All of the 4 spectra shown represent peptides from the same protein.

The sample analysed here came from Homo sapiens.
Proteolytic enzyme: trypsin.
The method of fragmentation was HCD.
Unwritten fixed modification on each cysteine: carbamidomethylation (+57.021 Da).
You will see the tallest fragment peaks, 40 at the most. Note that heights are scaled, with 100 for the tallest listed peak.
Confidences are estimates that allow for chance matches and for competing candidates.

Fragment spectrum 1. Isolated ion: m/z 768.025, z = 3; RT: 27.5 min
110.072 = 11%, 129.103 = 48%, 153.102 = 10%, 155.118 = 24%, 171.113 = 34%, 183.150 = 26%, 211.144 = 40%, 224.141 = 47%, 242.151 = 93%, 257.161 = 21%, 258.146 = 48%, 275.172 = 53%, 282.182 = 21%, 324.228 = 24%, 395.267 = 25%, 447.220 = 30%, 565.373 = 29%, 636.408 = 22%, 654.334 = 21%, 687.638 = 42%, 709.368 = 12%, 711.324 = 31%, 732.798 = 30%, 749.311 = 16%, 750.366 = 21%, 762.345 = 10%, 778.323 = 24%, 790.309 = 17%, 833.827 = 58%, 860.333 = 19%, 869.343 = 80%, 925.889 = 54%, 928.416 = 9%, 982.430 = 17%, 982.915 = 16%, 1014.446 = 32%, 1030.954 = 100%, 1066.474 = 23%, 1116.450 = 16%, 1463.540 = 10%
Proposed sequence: (ac)-KAPLLASDSSSSGGSHSEDGDQK (99%)
Identified fragments: imm. H (110.072); y1-H2O (129.103); b1 (171.113); int. PL-CO (183.150); int. PL (211.144); b2-H2O (224.141); b2 (242.151); y2-H2O (257.161); y2-NH3 (258.146); y2 (275.172); int. APL (282.182); int. PLL (324.228); int. APLL (395.267); y4 (447.220); b5 (565.373); b6 (636.408); y21^3+ (687.638); y15^2+ (732.798); prec-NH3^3+ (762.345); y7 (778.323); y16^2+ (790.309); y17^2+ (833.827); y18-H2O^2+ (860.333); y18^2+ (869.343); y19^2+ (925.889); b19^2+ (928.416); y20^2+ (982.430); b21^2+ (1014.446); y21^2+ (1030.954); y22^2+ (1066.474); y11 (1116.450)

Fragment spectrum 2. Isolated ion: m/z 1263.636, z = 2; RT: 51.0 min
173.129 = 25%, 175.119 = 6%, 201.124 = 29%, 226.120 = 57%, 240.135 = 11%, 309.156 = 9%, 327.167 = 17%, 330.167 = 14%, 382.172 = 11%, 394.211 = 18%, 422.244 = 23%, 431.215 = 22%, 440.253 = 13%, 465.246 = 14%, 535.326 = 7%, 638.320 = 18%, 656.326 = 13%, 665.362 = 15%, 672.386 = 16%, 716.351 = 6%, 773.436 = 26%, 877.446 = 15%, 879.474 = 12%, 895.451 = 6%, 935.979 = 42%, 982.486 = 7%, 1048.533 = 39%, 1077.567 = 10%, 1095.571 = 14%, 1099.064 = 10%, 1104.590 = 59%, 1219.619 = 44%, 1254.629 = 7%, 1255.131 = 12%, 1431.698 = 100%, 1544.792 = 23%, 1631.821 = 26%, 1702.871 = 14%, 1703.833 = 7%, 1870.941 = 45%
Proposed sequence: SLETPQPAASLPDN(deam)TMVTHLFQK (99%)
Identified fragments: a2 (173.129); b2 (201.124); int. PQ (226.120); int. PAA (240.135); int. TPQ-H2O (309.156); int. TPQ (327.167); b3 (330.167); int. PQPA (394.211); y3 (422.244); b4 (431.215); int. PAASL (440.253); int. PQPAA (465.246); y4 (535.326); b6-H2O (638.320); b6 (656.326); y5 (672.386); y12^2+ (716.351); y6 (773.436); b9-H2O (877.446); b9 (895.451); y17^2+ (935.979); b10 (982.486); y19^2+ (1048.533); b11-H2O (1077.567); b11 (1095.571); y20^2+ (1099.064); y9 (1104.590); y10 (1219.619); prec-H2O^2+ (1254.629); prec-NH3^2+ (1255.131); y12 (1431.698); y13 (1544.792); y14 (1631.821); y15 (1702.871); y17 (1870.941)

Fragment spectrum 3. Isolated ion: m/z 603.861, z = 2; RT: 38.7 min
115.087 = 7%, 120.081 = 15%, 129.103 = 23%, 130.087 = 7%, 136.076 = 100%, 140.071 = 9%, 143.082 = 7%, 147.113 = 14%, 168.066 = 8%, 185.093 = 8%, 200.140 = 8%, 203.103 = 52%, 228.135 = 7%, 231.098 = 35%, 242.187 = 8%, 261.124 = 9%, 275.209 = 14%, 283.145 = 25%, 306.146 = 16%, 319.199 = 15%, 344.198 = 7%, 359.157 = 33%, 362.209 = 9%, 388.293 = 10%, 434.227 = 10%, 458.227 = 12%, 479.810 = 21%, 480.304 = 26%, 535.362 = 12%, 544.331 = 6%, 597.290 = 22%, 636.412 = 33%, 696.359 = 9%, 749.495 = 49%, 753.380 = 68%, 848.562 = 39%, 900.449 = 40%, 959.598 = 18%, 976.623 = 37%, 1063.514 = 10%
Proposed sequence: TEQVITFLKK (99%)
Identified fragments: imm. F (120.081); y1-H2O (129.103); y1-NH3 (130.087); y1 (147.113); int. QV-CO (200.140); a2 (203.103); int. QV (228.135); b2 (231.098); int. LK (242.187); y2 (275.209); int. ITF-H2O (344.198); b3 (359.157); int. ITF (362.209); y3 (388.293); b4 (458.227); y8-H2O^2+ (479.810); y8-NH3^2+ (480.304); y4 (535.362); y9-H2O^2+ (544.331); y5 (636.412); y6 (749.495); y7 (848.562); y8-NH3 (959.598); y8 (976.623)

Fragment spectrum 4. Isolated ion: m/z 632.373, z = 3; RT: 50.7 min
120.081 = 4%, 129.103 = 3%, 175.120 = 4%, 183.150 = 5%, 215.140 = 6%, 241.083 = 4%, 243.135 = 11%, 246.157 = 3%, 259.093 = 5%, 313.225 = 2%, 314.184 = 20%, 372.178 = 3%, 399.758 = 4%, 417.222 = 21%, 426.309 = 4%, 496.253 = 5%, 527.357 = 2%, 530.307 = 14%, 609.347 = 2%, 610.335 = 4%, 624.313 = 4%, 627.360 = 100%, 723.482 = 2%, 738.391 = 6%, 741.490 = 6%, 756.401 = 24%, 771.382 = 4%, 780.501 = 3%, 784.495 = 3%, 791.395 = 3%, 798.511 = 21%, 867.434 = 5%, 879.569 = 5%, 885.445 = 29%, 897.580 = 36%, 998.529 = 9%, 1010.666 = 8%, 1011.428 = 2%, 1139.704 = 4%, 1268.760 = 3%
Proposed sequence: KAILTTIGVLEEPLGNAR (99%)
Identified fragments: y1 (175.120); int. LT (215.140); int. EE-H2O (241.083); int. LE (243.135); y2 (246.157); int. EE (259.093); b3 (313.225); y6^2+ (314.184); int. LEE (372.178); b8^2+ (399.758); y4 (417.222); b4 (426.309); b5 (527.357); y5 (530.307); y6-NH3 (610.335); y6 (627.360); b7-H2O (723.482); y7-H2O (738.391); b7 (741.490); y7 (756.401); b8-H2O (780.501); b8 (798.511); y8-H2O (867.434); b9-H2O (879.569); y8 (885.445); b9 (897.580); y9 (998.529); b10 (1010.666); b11 (1139.704); b12 (1268.760)

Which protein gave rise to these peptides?
Serine/threonine-protein phosphatase 6 regulatory subunit 2 (PPP6R2, O75170).

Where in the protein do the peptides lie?
TEQVITFLKK (136-145), KAILTTIGVLEEPLGNAR (326-343), SLETPQPAASLPDNTMVTHLFQK (427-449), KAPLLASDSSSSGGSHSEDGDQK (814-836).

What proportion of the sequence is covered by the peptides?
Of 966 residues, they cover 74 (8%).